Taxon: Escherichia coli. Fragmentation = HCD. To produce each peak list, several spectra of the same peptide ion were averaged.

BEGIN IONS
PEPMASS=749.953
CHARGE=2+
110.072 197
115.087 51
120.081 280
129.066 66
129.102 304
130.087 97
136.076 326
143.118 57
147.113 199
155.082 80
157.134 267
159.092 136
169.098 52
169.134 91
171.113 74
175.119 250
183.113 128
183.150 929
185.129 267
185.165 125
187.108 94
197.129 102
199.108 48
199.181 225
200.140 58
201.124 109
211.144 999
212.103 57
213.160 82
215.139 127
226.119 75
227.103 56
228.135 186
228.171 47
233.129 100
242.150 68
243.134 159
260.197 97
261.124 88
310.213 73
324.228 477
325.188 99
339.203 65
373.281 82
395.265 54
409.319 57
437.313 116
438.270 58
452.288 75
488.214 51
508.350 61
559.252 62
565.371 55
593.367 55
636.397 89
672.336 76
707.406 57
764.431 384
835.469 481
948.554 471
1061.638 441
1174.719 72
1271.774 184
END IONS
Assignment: GAVPIILAGNGYLLK
Estimated probability: 99%
Not ruled out: none close
PTMs: none; Formula: C71H119N17O18
Ion assignments: 129.066 -> b2, 129.102 -> y1-H2O, 130.087 -> y1-NH3, 136.076 -> Y immonium, 147.113 -> y1, 200.140 -> a3, 228.135 -> b3, 242.150 -> LAG internal, 260.197 -> y2, 310.213 -> VPI internal, 324.228 -> PII internal, 325.188 -> b4, 373.281 -> y3, 437.313 -> PIIL internal, 438.270 -> b5, 508.350 -> PIILA internal, 565.371 -> PIILAG internal, 593.367 -> y5, 636.397 -> y12^2, 707.406 -> y6, 764.431 -> y7, 835.469 -> y8, 948.554 -> y9, 1061.638 -> y10, 1174.719 -> y11, 1271.774 -> y12